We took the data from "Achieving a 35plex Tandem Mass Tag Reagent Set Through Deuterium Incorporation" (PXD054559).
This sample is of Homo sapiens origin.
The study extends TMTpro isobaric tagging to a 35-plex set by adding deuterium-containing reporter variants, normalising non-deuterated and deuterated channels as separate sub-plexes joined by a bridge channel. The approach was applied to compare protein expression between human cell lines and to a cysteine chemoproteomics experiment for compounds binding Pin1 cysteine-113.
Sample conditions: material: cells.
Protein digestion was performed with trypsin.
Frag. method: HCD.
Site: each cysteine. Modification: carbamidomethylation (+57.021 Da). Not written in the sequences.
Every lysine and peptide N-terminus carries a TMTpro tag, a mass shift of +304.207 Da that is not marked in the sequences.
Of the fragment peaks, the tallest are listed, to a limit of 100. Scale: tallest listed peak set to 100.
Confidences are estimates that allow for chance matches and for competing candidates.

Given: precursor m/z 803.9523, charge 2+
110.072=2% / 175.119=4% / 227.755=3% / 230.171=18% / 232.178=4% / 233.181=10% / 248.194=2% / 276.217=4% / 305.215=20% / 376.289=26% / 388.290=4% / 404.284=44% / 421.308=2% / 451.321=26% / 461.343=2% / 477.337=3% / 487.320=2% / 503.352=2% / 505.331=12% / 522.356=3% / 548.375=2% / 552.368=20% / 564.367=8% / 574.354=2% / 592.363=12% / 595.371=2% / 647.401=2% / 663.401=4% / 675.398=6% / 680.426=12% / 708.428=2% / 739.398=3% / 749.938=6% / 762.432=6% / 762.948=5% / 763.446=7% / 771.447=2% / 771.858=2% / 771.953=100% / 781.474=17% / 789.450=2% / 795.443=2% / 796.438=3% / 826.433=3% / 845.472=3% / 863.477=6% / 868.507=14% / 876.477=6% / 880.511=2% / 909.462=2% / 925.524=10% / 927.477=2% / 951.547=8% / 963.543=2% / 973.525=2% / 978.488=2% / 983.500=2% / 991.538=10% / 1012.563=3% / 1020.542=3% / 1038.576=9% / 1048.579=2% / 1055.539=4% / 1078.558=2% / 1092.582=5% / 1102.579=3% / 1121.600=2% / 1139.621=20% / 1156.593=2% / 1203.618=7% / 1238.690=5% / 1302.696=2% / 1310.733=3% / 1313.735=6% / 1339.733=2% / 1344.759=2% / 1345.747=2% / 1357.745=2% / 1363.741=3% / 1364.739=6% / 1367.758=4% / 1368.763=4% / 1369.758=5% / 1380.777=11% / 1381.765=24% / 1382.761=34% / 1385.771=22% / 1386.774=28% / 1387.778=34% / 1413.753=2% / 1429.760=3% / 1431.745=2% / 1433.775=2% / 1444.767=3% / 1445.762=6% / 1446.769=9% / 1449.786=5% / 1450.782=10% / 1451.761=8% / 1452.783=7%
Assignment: VTSM(ox)STQTK (0.99)
Modifications: oxidation on M4
Molecular formula: C55[13C]14H121N13[15N]4O23S
Monoisotopic mass: 1605.8893 Da
Share of listed intensity explained: 52%
Bond coverage: 8 of 8
Protein match: Charged multivesicular body protein 2b (CHMP2B, Q9UQN3)
Position in protein: 82-90
Taxon: Homo sapiens
Peak labels:
305.215: intact tag
376.289: a1
404.284: b1
451.321: y1
477.337: a2
487.320: b2-18
505.331: b2
552.368: y2
564.367: a3
574.354: b3-18
592.363: b3
663.401: y3-17
675.398: b4-64
680.426: y3
739.398: b4
762.432: b5-64
771.953: prec-64^2
781.474: y4
795.443: prec-17^2
826.433: b5
863.477: b6-64
868.507: y5
909.462: b6-18
927.477: b6
951.547: y6-64
991.538: b7-64
1038.576: y7-64
1055.539: b7
1092.582: b8-64
1102.579: y7
1139.621: y8-64
1156.593: b8
1203.618: y8